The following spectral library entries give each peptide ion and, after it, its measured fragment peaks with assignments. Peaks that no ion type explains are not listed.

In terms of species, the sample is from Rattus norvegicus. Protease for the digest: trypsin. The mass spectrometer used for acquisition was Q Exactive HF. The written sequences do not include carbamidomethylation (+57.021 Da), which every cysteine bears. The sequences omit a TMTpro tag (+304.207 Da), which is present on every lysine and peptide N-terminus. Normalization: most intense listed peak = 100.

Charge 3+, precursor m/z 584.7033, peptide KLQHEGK
305.21 : 7 (whole tag)
508.34 : 21 (y2)
637.38 : 17 (y3)
737.52 : 11 (b1)
774.44 : 26 (y4)
850.60 : 10 (b2)
902.50 : 6 (y5)
978.66 : 21 (b3)
1015.59 : 11 (y6)
1087.72 : 9 (a4)
1115.72 : 11 (b4)
1244.76 : 14 (b5)
1752.09 : 100 (precursor)
Confidence: near certain, 99%